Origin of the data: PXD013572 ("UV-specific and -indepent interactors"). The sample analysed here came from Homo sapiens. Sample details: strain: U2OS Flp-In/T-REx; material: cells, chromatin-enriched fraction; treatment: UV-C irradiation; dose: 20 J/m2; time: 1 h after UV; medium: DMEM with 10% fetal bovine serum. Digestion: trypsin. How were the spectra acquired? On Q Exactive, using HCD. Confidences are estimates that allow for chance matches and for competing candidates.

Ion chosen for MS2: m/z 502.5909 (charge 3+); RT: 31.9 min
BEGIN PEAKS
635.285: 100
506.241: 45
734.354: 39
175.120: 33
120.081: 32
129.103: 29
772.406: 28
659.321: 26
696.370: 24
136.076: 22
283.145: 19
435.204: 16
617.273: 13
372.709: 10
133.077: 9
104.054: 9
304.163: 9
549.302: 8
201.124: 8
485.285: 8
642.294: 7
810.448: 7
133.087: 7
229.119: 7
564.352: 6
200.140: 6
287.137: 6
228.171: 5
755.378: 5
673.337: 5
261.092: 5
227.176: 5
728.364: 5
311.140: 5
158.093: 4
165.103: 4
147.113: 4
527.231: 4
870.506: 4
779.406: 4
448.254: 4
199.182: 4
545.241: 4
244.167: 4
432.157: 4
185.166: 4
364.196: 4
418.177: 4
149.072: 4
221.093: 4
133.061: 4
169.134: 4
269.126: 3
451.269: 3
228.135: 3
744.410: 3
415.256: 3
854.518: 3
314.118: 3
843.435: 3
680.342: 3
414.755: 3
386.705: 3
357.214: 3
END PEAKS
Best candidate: VKEGMNIVEAMER
ID confidence: confident, 98%
PTMs: none; Backbone bonds with an ion: 9 of 12; Source protein: Peptidyl-prolyl cis-trans isomerase A (PPIA, P62937); Order taken from the database: V1-K2, G4-N6
Fragment assignments: {"imm M": 104.054, "y1-NH3": 158.093, "y1": 175.120, "NI-CO internal": 200.140, "VE-CO internal": 201.124, "NI internal": 228.135, "b2": 228.171, "VE internal": 229.119, "ME internal": 261.092, "y2-NH3": 287.137, "y2": 304.163, "b3": 357.214, "b7++": 386.705, "y3-NH3": 418.177, "EGMN internal": 432.157, "y3": 435.204, "y4": 506.241, "y5-H2O": 617.273, "y5": 635.285, "b6-NH3": 642.294, "b6": 659.321, "y6": 734.354, "a7": 744.410, "b7-NH3": 755.378, "b7": 772.406}